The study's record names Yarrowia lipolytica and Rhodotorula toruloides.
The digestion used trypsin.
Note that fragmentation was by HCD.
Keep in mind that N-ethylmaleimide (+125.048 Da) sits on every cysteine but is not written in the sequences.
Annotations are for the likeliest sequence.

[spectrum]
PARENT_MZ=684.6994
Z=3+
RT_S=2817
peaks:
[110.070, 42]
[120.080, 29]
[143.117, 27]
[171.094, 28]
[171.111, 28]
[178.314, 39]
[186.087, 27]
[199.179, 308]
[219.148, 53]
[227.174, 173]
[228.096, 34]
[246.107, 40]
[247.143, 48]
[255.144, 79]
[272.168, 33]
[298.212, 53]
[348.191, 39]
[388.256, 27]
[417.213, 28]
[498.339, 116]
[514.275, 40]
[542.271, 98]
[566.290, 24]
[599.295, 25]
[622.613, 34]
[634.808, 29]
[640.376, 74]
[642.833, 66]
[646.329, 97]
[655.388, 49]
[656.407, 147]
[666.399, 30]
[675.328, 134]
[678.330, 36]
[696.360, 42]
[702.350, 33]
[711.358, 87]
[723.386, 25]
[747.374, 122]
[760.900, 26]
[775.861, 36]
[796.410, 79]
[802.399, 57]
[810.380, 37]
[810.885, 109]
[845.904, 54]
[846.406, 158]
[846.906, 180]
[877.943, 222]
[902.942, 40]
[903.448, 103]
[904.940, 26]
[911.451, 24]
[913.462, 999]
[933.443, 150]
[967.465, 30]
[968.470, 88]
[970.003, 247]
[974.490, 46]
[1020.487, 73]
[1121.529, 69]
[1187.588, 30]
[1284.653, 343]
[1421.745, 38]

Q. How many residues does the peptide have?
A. 20 residues.

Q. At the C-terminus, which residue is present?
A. It is lysine (K).

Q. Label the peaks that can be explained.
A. y3+ = 388.26 | y7+ = 802.40 | y8+ = 903.45 | y9+ = 974.49 | y12+ = 1187.59 | y13+ = 1284.65 | y13++ = 642.83 | y14++ = 711.36 | y15++ = 760.90 | y16++ = 796.41 | y17++ = 877.94 | y18++ = 913.46 | y19++ = 970.00 | b2+ = 227.17 | b3+ = 298.21 | y14-H2O++ = 702.35 | y18-NH3++ = 904.94 | a2+ = 199.18 | AV-CO internal = 143.12 | AV internal = 171.11 | GQ internal = 186.09 | LAY internal = 348.19 | imm H = 110.07

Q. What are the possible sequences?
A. ILAYAVHPGGVATGQNDQIK (0.99)

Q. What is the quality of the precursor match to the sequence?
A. A theoretical m/z of 684.7006 puts the error at -1.8 ppm.

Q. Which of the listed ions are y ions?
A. y3, y7, y8, y9, y12, y13, y14, y15, y16, y17, y18 and y19.